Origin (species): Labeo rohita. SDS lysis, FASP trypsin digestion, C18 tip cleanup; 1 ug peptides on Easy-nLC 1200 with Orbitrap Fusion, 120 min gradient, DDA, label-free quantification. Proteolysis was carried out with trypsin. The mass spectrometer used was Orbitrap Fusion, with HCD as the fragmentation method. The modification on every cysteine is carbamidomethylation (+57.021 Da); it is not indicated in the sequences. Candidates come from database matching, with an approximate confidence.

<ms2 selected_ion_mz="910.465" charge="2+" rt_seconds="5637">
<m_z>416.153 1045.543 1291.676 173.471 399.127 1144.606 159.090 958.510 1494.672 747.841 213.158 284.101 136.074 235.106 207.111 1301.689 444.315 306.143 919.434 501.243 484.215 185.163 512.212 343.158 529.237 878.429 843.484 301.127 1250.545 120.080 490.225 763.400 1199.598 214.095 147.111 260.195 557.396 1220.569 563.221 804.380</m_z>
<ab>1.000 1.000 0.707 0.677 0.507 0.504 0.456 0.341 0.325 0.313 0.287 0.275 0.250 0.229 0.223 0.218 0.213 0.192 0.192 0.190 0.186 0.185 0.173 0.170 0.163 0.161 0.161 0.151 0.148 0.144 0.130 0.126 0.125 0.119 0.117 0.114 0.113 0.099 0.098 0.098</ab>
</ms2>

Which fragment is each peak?
147.111 → y1
260.195 → y2
444.315 → y4
557.396 → y5
843.484 → y8
958.510 → y9
1045.543 → y10
1144.606 → y11
1291.676 → y12
301.127 → b2
416.153 → b3
529.237 → b4
284.101 → b2-NH3
399.127 → b3-NH3
512.212 → b4-NH3
501.243 → a4
343.158 → internal NDI
490.225 → internal NDIF
120.080 → imm. F
159.090 → imm. W

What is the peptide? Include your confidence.
WNDIFVSN(deam)GNDIALIK
How sure: secure

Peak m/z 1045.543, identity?
m/z: 1045.543 | Ion: y10 | Description: the last 10 residues (SNGNDIALIK), charge 1+

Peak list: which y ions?
y1, y2, y4, y5, y8, y9, y10, y11 and y12.

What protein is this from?
Chymotrypsin-like elastase family member 2A (ROHU_016458, A0A498NJT1), residues 111 to 126; the same sequence is also encoded elsewhere (other genes: 1).